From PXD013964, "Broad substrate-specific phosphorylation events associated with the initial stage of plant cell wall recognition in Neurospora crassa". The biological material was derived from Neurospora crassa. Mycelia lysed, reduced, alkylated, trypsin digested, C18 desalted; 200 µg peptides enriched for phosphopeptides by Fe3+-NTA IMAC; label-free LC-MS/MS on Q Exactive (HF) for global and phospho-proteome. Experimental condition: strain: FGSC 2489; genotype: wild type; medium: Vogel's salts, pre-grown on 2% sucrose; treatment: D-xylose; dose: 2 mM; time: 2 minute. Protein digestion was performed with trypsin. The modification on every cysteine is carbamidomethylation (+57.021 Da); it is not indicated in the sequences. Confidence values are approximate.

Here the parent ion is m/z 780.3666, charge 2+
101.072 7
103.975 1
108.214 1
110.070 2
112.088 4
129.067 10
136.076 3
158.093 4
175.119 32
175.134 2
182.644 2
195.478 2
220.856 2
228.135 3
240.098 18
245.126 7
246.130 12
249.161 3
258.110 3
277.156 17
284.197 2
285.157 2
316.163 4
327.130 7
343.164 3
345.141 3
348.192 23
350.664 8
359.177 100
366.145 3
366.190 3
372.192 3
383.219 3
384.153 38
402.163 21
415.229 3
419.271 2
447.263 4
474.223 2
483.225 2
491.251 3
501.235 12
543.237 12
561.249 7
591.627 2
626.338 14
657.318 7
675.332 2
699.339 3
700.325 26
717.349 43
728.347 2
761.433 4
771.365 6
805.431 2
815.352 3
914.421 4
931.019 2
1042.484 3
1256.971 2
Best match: [Acetyl]-SQSGVQVDPECRR
Confidence in the match: firm, 99%
Formula: C61H102N22O24S
Theoretical neutral mass: 1558.7158 Da
Matched intensity: 50%
Bonds covered: 7 of 12
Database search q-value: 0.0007
Source protein: Cofilin (NCU01587, V5IPJ8)
Location: 2-14
Organism: Neurospora crassa
Precursor neutral mass: 1558.719 Da
Marked peaks:
175.119 → y1
491.251 → y3
717.349 → y5
258.110 → b2
345.141 → b3
402.163 → b4
501.235 → b5
158.093 → y1-NH3
474.223 → y3-NH3
699.339 → y5-H2O
700.325 → y5-NH3
815.352 → y6-NH3
914.421 → y7-NH3
1042.484 → y8-NH3
240.098 → b2-H2O
327.130 → b3-H2O
384.153 → b4-H2O
483.225 → b5-H2O
771.365 → parent-H2O++
228.135 → int VQ
285.157 → int GVQ
343.164 → int QVD
543.237 → int PECR
101.072 → imm. Q
112.088 → imm. R-NH3